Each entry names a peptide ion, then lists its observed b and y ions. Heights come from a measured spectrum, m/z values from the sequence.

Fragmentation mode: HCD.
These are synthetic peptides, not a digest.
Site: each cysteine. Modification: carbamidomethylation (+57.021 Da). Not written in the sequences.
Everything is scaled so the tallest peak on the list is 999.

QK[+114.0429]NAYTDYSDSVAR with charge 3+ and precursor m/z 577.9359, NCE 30
175.1190; 90 <y1> / 246.1561; 80 <y2> / 345.2245; 80 <y3> / 371.2037; 40 <b2> / 399.1931; 40 <y7^2+> /
432.2565; 380 <y4> / 468.2145; 90 <b7^2+> / 547.2834; 529 <y5> / 556.2838; 60 <b4> / 634.3155; 999 <y6> /
719.3471; 100 <b5> / 797.3788; 450 <y7> / 820.3948; 40 <b6> / 912.4058; 380 <y8> / 935.4218; 140 <b7> /
1013.4534; 180 <y9>

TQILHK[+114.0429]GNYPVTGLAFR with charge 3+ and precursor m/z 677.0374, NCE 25
175.1190; 20 <y1> / 230.1135; 400 <b2> / 322.1874; 20 <y2> / 343.1976; 120 <b3> / 393.2245; 60 <y3> /
430.7531; 589 <y8^2+> / 446.7536; 10 <b7^2+> / 456.2816; 40 <b4> / 503.7751; 90 <b8^2+> / 506.3085; 50 <y4> /
512.2847; 120 <y9^2+> / 563.3300; 280 <y5> / 585.3067; 480 <b9^2+> / 593.3406; 50 <b5> / 633.8331; 120 <b10^2+> /
664.3777; 749 <y6> / 683.3673; 160 <b11^2+> / 718.8859; 40 <y12^2+> / 733.8912; 70 <b12^2+> / 762.4019; 20 <b13^2+> /
763.4461; 240 <y7> / 787.4153; 120 <y13^2+> / 835.4785; 30 <b6> / 843.9573; 120 <y14^2+> / 860.4988; 999 <y8> /
892.4999; 60 <b7> / 900.4994; 240 <y15^2+> / 1006.5428; 90 <b8> / 1023.5622; 50 <y9> / 1137.6051; 20 <y10> /
1169.6062; 250 <b9> / 1194.6266; 20 <y11>

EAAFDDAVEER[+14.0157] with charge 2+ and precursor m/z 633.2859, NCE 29
189.1346; 110 <y1> / 201.0870; 290 <b2> / 272.1241; 230 <b3> / 318.1772; 140 <y2> / 419.1925; 20 <b4> /
447.2198; 300 <y3> / 497.7274; 60 <y8^2+> / 546.2882; 270 <y4> / 617.3253; 330 <y5> / 732.3522; 500 <y6> /
847.3792; 999 <y7> / 994.4476; 549 <y8> / 1065.4847; 340 <y9> / 1136.5219; 20 <y10>

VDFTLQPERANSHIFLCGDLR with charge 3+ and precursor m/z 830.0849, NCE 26
175.1190; 34 <y1> / 215.1026; 69 <b2> / 288.2030; 689 <y2> / 362.1711; 69 <b3> / 463.2187; 103 <b4> /
565.7924; 69 <y9^2+> / 576.3028; 69 <b5> / 620.2820; 103 <y5> / 704.3614; 69 <b6> / 733.3661; 138 <y6> /
748.3680; 344 <b13^2+> / 779.8990; 34 <y13^2+> / 804.9101; 241 <b14^2+> / 878.4443; 172 <b15^2+> / 880.4346; 517 <y7> /
892.9467; 999 <y15^2+> / 934.9863; 69 <b16^2+> / 956.9760; 413 <y16^2+> / 993.5186; 207 <y8> / 1013.5180; 276 <y17^2+> /
1064.0419; 207 <y18^2+> / 1101.0259; 482 <b19^2+> / 1137.5760; 138 <y19^2+> / 1195.0895; 103 <y20^2+> / 1358.6699; 69 <b12>

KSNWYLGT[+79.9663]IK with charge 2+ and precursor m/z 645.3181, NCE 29
147.1128; 999 <y1> / 216.1343; 169 <b2> / 260.1969; 535 <y2> / 498.2323; 225 <y4> / 516.2565; 225 <b4> /
774.3798; 380 <y6> / 792.4039; 225 <b6> / 849.4254; 155 <b7> / 960.4590; 155 <y7> / 1074.5020; 239 <y8> /
1161.5341; 352 <y9>

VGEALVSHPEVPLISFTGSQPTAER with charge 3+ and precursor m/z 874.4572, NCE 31
157.0972; 40 <b2> / 175.1190; 150 <y1> / 286.1397; 70 <b3> / 287.1532; 10 <y5^2+> / 304.1616; 50 <y2> /
357.1768; 80 <b4> / 470.2609; 110 <b5> / 473.7331; 30 <y9^2+> / 476.2463; 40 <y4> / 510.2614; 40 <b10^2+> /
547.2673; 10 <y10^2+> / 559.7957; 140 <b11^2+> / 569.3293; 50 <b6> / 573.2991; 999 <y5> / 608.3220; 200 <b12^2+> /
647.3253; 10 <y12^2+> / 656.3614; 20 <b7> / 664.8641; 110 <b13^2+> / 701.3577; 140 <y6> / 721.4061; 30 <b14^2+> /
752.3937; 20 <y14^2+> / 764.9221; 50 <b15^2+> / 788.3897; 260 <y7> / 793.4203; 220 <b8> / 845.4112; 919 <y8> /
888.9802; 10 <b17^2+> / 946.4589; 719 <y9> / 1019.5156; 170 <b10> / 1076.5553; 30 <y20^2+> / 1093.5272; 240 <y10> /
1118.5841; 679 <b11> / 1180.5593; 529 <y11> / 1215.6368; 10 <b12> / 1293.6433; 90 <y12> / 1328.7208; 310 <b13> /
1406.7274; 20 <y13> / 1441.8049; 90 <b14> / 1503.7802; 30 <y14> / 1528.8369; 40 <b15>

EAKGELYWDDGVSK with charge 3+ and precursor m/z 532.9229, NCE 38
147.1128; 190 <y1> / 201.0870; 20 <b2> / 234.1448; 939 <y2> / 329.1819; 50 <b3> / 333.2133; 90 <y3> /
386.2034; 50 <b4> / 390.2347; 509 <y4> / 505.2617; 529 <y5> / 515.2460; 250 <b5> / 604.2669; 10 <b10^2+> /
620.2886; 999 <y6> / 628.3301; 400 <b6> / 791.3934; 290 <b7> / 806.3679; 589 <y7> / 969.4312; 50 <y8>